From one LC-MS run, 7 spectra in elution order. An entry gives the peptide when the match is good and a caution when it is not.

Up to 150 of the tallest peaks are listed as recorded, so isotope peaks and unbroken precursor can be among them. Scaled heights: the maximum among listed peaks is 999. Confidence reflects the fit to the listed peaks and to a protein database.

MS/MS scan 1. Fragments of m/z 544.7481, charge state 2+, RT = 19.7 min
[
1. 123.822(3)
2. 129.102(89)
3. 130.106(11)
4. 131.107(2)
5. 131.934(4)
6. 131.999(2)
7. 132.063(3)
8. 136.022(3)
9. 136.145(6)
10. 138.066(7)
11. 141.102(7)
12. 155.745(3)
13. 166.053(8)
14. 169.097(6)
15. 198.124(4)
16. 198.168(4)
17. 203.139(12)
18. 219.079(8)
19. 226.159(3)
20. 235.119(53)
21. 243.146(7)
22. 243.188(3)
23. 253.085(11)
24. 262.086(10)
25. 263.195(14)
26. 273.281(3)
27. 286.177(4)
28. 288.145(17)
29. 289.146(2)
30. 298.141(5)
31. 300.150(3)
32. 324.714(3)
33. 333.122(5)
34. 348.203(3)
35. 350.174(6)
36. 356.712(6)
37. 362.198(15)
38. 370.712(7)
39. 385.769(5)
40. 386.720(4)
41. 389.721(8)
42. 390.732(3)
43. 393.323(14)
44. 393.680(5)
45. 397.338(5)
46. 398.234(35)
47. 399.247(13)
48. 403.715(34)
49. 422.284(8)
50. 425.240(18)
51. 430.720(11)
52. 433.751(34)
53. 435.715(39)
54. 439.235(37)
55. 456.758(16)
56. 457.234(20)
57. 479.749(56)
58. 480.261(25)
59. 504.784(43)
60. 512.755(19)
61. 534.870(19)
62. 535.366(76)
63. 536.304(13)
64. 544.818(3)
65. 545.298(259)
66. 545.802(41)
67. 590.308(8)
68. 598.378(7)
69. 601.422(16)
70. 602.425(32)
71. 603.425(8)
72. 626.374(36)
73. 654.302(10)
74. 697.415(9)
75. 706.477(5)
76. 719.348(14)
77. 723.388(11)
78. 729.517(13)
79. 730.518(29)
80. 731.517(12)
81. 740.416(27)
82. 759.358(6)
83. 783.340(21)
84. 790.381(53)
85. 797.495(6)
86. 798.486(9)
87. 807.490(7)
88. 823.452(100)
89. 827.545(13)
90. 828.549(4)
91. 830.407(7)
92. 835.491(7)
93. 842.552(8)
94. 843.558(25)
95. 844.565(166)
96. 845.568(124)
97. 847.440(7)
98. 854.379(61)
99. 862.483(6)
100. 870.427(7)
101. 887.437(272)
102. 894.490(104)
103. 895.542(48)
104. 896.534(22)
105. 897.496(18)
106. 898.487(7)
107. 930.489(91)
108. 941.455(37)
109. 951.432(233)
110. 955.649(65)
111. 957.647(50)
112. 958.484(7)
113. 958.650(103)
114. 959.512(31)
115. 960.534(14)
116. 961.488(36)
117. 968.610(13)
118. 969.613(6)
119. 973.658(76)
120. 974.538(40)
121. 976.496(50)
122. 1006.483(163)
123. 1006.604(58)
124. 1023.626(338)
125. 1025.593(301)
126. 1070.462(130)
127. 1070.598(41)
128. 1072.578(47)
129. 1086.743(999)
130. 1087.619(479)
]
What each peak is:
y5	654.302
y6	783.340
y7	854.379
y8	951.432
b2	235.119
b6	719.348
y7-CH4SO	790.381
y8-CH4SO	887.437
b3-H2O	288.145
b7-NH3	759.358
b3-H2O iso1	289.146
First choice: HPAEQRGM(+15.99)F
Chance of being right: 0.55
Also possible: something unlisted - 0.45
Measured neutral mass: 1087.482 Da

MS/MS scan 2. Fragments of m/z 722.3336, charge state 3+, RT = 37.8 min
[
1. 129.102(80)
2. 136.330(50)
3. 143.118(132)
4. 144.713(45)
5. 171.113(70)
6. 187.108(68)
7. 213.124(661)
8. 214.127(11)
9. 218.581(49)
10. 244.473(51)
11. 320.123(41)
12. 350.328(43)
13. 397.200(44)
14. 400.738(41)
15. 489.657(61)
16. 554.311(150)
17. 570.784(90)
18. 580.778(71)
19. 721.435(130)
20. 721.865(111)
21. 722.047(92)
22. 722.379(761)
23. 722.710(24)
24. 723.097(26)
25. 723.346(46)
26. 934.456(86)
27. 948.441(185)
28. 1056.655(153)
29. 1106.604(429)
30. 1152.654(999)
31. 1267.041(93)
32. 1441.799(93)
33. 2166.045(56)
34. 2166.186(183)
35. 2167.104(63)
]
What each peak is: no ion series assigned
First choice: unknown
Measured neutral mass: 2163.979 Da

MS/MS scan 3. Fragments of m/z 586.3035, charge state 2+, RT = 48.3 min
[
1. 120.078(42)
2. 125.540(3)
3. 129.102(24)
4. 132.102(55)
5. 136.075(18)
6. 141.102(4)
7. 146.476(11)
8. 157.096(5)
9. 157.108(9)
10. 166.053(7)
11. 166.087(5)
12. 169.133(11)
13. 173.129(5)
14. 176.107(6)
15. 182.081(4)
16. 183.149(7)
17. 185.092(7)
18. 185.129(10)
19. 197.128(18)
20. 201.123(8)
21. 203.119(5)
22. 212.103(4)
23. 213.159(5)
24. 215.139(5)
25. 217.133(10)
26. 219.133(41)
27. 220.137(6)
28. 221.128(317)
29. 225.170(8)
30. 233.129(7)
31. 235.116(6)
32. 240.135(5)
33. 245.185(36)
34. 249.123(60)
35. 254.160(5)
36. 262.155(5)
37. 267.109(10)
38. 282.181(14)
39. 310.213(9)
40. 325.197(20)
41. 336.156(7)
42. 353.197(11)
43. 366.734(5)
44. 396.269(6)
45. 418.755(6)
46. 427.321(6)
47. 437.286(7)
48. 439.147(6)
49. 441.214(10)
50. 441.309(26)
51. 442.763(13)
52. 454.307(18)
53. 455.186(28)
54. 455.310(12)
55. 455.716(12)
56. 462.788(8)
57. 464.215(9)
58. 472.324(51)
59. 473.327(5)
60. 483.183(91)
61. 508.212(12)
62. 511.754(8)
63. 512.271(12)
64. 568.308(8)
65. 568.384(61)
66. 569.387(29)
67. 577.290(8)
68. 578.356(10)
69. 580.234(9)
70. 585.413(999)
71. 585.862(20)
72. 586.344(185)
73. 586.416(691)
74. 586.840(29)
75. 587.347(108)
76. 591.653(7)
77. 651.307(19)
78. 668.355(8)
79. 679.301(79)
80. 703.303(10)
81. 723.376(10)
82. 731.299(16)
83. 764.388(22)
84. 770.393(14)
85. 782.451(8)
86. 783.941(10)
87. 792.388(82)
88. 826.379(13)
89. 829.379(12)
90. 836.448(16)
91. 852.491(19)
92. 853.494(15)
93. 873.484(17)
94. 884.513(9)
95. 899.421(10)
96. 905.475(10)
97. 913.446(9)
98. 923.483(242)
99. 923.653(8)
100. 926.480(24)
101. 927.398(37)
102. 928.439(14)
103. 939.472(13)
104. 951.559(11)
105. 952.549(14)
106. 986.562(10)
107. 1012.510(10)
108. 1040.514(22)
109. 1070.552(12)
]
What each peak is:
y1	132.102
y2	245.185
y4	441.309
y7	836.448
y8	923.483
y9	1070.552
b2	249.123
b3	336.156
b6	731.299
b8^2	464.215
b9	1040.514
y8-H2O	905.475
b9-H2O^2	511.754
a2	221.128
a6	703.303
a9	1012.510
prec-H2O^2	577.290
internal PV-CO	169.133
internal PV	197.128
internal VL	213.159
internal EH	267.109
internal PVL	310.213
internal SEEH	483.183
immonium F	120.078
First choice: TFSEEHPVLL
Chance of being right: 0.98
Modified residues: none | Measured neutral mass: 1170.592 Da

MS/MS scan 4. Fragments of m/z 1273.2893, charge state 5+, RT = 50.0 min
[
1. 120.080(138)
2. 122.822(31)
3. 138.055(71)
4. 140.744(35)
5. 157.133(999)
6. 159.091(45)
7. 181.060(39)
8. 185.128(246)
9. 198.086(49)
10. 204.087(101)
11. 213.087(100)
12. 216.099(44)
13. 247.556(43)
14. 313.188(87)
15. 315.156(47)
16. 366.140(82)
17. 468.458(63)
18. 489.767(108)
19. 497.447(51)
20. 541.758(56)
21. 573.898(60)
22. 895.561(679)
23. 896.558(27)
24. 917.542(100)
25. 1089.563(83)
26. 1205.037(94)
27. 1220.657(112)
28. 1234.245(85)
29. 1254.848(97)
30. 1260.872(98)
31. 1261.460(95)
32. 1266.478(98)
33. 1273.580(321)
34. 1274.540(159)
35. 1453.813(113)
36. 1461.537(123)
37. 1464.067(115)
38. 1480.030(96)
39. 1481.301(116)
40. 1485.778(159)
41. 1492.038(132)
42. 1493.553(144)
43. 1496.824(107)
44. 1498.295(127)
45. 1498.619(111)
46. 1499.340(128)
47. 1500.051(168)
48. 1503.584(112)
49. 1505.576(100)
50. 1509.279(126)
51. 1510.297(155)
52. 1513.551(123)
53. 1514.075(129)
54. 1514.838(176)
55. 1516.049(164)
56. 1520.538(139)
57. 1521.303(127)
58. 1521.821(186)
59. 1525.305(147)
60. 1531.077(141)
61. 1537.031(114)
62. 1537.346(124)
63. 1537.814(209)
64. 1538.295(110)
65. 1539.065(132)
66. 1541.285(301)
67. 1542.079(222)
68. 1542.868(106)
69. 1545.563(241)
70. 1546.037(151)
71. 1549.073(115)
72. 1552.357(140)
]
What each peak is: no ion series assigned
First choice: none found
Measured neutral mass: 6361.410 Da

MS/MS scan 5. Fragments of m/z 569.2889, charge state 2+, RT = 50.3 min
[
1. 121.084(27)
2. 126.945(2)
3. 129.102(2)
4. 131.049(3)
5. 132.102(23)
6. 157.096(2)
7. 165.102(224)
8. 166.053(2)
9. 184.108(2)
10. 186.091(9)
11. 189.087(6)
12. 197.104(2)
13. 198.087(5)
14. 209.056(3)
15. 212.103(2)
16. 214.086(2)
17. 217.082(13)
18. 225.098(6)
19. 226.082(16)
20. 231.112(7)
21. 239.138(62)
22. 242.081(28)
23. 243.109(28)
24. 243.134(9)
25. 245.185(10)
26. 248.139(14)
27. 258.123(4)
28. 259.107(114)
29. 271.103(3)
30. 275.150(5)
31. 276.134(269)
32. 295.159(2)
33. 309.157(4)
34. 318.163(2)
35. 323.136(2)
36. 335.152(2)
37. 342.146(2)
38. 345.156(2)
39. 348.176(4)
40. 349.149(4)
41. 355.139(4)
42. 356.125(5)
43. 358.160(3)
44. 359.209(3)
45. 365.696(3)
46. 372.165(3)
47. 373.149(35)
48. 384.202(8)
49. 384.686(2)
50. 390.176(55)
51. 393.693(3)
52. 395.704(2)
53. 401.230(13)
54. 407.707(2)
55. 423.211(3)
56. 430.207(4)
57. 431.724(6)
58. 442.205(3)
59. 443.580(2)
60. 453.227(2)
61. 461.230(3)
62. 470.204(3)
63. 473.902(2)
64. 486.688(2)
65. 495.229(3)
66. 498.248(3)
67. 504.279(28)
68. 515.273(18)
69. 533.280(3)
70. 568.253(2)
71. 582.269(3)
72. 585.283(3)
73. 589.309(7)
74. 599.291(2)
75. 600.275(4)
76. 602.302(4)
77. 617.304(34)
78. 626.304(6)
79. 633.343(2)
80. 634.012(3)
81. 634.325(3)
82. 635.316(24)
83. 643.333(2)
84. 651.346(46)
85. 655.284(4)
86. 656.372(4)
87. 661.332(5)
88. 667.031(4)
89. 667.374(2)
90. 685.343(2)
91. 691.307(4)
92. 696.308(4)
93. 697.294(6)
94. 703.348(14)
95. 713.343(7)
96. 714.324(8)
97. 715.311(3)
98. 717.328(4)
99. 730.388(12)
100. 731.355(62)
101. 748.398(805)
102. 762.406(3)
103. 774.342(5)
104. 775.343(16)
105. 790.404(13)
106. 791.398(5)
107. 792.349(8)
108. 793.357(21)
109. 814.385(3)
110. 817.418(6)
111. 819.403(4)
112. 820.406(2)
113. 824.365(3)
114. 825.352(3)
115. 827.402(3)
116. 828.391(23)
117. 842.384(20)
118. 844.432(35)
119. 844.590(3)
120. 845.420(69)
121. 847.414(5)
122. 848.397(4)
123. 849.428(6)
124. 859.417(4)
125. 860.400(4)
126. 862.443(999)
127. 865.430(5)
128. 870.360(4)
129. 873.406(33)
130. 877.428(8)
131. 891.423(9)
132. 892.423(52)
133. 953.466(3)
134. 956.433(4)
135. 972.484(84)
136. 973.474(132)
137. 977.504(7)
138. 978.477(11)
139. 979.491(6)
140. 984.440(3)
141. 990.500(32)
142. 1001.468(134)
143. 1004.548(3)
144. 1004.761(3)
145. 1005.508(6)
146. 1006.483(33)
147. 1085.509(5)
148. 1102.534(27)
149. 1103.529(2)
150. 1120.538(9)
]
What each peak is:
y1	132.102
y3	348.176
y4	504.279
y5	651.346
y6	748.398
y7	862.443
y7^2	431.724
y8	990.500
b2	276.134
b3	390.176
b6	790.404
b6^2	395.704
b7	877.428
b8	1006.483
y2-H2O	243.134
y5-NH3	634.325
y6-H2O	730.388
y6-H2O^2	365.696
y7-H2O	844.432
y7-NH3	845.420
y7-NH3^2	423.211
y8-H2O	972.484
y8-NH3	973.474
b2-H2O	258.123
b2-NH3	259.107
b3-H2O	372.165
b3-NH3	373.149
b4-NH3	470.204
b7-H2O	859.417
b7-NH3	860.400
b8-NH3^2	495.229
a2	248.139
a6	762.406
a8	978.477
internal NP-CO	184.108
internal SE-CO	189.087
internal NP	212.103
internal SE	217.082
internal QN	243.109
internal PFR	401.230
internal NPFR	515.273
internal PFRSE	617.304
First choice: FQNPFRSEL
Chance of being right: 0.99
Modified residues: none | Measured neutral mass: 1136.563 Da

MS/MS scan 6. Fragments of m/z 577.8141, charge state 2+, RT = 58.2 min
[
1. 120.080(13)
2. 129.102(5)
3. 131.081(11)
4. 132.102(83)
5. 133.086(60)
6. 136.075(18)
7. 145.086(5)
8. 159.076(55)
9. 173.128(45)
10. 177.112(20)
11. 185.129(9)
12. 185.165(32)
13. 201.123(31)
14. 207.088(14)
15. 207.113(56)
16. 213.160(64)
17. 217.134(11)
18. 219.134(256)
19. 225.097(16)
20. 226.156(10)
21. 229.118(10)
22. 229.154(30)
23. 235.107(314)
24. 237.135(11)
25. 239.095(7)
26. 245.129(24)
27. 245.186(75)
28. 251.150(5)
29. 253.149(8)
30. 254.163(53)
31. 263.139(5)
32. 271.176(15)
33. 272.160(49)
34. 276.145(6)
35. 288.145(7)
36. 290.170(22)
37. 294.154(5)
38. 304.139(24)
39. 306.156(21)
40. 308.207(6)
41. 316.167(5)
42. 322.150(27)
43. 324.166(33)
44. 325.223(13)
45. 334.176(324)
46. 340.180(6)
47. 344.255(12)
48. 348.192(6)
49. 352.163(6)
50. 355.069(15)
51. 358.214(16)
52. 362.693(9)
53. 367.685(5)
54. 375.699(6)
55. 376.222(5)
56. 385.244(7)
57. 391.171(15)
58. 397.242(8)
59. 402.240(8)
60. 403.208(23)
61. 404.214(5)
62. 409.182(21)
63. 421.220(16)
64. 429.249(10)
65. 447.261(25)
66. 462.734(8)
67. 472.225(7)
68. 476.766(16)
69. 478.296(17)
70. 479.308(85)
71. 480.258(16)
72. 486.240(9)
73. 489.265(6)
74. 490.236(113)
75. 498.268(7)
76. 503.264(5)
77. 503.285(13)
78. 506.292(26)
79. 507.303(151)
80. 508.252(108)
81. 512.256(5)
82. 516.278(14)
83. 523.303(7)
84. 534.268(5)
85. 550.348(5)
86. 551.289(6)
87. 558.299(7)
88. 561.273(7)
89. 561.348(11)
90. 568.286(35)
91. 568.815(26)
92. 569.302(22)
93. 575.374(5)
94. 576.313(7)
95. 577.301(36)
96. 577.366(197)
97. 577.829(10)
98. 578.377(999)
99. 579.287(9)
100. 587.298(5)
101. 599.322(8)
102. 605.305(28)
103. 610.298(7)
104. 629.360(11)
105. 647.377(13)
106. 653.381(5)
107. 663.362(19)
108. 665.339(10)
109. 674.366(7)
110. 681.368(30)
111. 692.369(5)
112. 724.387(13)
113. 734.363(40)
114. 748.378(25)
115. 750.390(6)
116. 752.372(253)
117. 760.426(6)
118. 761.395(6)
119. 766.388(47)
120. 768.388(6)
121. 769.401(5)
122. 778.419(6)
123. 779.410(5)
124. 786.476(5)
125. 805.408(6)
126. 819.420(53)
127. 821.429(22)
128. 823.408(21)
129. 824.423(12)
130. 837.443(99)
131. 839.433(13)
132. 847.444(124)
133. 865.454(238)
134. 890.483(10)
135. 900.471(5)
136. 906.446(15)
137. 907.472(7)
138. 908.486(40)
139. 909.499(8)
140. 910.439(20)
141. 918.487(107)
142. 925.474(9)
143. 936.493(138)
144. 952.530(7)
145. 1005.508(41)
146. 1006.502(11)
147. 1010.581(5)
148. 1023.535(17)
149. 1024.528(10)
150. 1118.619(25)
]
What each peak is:
y1	132.102
y2	219.134
y3	290.170
y6	647.377
b3	322.150
b4	409.182
b5	508.252
b6	605.305
b7	752.372
b8	865.454
b9	936.493
b10	1023.535
y2-H2O	201.123
y3-H2O	272.160
y4-H2O	385.244
y6-H2O	629.360
y9-H2O	952.530
y9-H2O^2	476.766
b3-H2O	304.139
b4-H2O	391.171
b5-H2O	490.236
b6-H2O	587.298
b7-H2O	734.363
b7-H2O^2	367.685
b8-H2O	847.444
b9-H2O	918.487
b10-H2O	1005.508
b10-H2O^2	503.264
a3	294.154
a5	480.258
prec-NH3^2	569.302
internal AS-CO	131.081
internal AS	159.076
internal LA	185.129
internal HS-H2O	207.088
internal PF-CO	217.134
internal HS	225.097
internal PF	245.129
internal HSV-H2O	306.156
internal HSV	324.166
internal PFL	358.214
internal PHSV	421.220
internal PFLA	429.249
internal PFLAS	516.278
internal PHSVPF	665.339
immonium F	120.080
First choice: SPHSVPFLASL
Chance of being right: 0.99
Modified residues: none | Measured neutral mass: 1153.614 Da

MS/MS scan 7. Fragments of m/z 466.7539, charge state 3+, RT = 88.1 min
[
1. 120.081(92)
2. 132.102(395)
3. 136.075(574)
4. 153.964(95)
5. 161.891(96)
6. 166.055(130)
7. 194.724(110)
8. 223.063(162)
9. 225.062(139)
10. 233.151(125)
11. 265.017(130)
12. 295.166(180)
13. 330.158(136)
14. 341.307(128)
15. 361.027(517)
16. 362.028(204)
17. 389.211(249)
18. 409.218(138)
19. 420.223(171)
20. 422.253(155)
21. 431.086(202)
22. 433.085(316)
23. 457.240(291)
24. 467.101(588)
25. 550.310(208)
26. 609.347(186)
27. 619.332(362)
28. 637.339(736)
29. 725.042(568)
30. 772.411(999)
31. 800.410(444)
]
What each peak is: no ion series assigned
First choice: unknown
Measured neutral mass: 1397.240 Da

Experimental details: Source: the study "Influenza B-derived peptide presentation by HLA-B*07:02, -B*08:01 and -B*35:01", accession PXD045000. Organism of origin: Homo sapiens. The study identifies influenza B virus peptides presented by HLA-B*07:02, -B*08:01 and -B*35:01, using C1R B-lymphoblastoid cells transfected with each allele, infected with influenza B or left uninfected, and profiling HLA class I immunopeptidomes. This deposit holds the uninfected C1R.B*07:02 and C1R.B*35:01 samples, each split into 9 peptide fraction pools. Digestion: none; peptides measured without protease treatment. The instrument used was Q Exactive.